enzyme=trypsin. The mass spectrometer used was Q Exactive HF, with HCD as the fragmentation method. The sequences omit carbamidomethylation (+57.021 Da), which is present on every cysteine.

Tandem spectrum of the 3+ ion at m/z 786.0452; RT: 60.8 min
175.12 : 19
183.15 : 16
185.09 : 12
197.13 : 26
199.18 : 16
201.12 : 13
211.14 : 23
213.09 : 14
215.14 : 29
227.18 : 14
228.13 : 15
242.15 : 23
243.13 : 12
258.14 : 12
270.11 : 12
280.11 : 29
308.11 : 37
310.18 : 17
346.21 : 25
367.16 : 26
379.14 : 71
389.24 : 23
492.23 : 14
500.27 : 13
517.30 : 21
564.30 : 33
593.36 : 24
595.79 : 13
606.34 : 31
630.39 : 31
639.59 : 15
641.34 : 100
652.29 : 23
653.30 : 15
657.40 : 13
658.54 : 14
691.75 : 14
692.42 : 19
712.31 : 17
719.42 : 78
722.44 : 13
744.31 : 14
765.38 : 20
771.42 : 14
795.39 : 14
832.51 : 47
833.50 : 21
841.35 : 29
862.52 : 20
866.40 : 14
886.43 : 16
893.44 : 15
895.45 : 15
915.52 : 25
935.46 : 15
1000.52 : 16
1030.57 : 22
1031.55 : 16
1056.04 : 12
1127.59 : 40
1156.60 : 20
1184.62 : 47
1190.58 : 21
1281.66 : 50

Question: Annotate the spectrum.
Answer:
y12^2: 641.34
b3: 379.14
y12: 1281.66
y11: 1184.62
y10: 1127.59
b2: 308.11
y10^2: 564.30
y5: 630.39
a2: 280.11
b7: 841.35
int PGPD: 367.16
y8: 915.52
int AIG: 242.15
y3: 389.24
y4: 517.30
b6: 712.31
b4: 492.23
y4-NH3: 500.27
y2-H2O: 258.14
int GPD: 270.11

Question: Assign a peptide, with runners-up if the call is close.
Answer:
1) CFAIGYEFSPGPDEGVIQLEK (0.99)

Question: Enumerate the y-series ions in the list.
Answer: y3, y4, y5, y8, y10, y11 and y12.